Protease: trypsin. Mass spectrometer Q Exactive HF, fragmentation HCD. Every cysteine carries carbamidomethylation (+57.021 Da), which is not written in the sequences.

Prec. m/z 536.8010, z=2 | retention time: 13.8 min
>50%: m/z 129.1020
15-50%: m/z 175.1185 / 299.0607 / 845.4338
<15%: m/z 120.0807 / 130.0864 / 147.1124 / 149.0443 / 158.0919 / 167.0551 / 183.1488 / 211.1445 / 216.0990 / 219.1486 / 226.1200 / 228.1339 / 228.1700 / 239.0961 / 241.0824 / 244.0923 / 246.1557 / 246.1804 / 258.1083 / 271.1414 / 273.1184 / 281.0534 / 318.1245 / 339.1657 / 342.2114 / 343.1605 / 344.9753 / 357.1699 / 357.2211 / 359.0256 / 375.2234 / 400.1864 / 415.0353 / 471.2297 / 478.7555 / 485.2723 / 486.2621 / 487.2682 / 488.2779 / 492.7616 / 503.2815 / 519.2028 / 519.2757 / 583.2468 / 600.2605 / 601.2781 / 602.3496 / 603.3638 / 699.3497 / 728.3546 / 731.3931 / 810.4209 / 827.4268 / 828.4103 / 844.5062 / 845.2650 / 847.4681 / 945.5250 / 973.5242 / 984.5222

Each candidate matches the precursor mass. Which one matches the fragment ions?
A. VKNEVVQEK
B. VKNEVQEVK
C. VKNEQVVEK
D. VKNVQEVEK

The answer is VKNEVQEVK, option B. Matched ions (b and y): 9 for A, 12 for B, 9 for C and 8 for D.

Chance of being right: 99%
Peaks accounted for: {"129.1020": "y1-18", "130.0864": "y1-17", "147.1124": "y1", "211.1445": "b2-17", "228.1700": "b2", "246.1804": "y2", "342.2114": "b3", "343.1605": "internal NEV", "375.2234": "y3", "478.7555": "y8-17^2", "485.2723": "y4-18", "487.2682": "y8^2", "503.2815": "y4", "602.3496": "y5", "731.3931": "y6", "827.4268": "b7", "828.4103": "y7-17", "845.4338": "y7", "973.5242": "y8"}